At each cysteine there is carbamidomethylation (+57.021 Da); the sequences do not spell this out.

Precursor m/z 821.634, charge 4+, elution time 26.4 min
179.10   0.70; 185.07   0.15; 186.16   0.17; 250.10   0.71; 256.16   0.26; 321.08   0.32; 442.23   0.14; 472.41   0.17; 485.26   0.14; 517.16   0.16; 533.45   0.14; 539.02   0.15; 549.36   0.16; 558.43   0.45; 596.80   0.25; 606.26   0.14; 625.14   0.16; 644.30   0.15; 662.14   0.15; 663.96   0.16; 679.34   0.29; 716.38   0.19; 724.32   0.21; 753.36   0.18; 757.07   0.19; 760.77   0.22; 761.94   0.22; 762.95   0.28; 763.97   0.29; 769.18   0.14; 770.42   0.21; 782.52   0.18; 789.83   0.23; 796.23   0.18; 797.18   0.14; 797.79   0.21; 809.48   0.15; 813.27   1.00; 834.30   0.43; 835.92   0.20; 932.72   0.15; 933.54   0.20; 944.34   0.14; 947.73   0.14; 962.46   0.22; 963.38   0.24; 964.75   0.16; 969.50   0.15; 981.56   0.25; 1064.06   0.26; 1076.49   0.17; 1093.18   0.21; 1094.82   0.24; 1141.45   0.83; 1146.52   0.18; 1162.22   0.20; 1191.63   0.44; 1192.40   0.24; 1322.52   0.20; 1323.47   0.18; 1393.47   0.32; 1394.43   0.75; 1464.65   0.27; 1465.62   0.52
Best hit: DSASQGTGQGDPGPAAGHHAQPLALQATEAEADK (confidence 0.90)
PTMs: none
Molecular formula: C135H211N43O53
Theoretical neutral mass: 3282.5137 Da
Matched intensity: 19%
From protein: Centrosomal protein of 152 kDa (CEP152, O94986)
Species: Homo sapiens
Neutral mass: 3282.507 Da
Order taken from the database: D1-Q5, G6-H18, H19-Q21, P22-L23, A24-L25, A27-T28, A30-K34
Peak annotations: 533.45 = y5, 662.14 = y6, 834.30 = y8, 962.46 = y9, 1146.52 = y11, 932.72 = y29 3+, 796.23 = b18 2+, 964.75 = b21 2+, 644.30 = y6-H2O, 185.07 = b2-H2O, 256.16 = b3-H2O, 1141.45 = b13-NH3, 944.34 = y18 2+ or y9-H2O

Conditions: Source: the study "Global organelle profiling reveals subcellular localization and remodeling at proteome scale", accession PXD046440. The study covers Homo sapiens and Human coronavirus OC43. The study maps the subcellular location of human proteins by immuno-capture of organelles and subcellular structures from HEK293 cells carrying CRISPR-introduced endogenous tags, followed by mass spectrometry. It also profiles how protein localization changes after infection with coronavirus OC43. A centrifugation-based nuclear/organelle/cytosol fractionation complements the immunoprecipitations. Sample conditions: strain: HEK293; material: cells. Protease for the digest: trypsin. How were the spectra acquired? On Orbitrap Fusion Lumos, using HCD. MS2 resolution: low (0.5 m/z tolerance).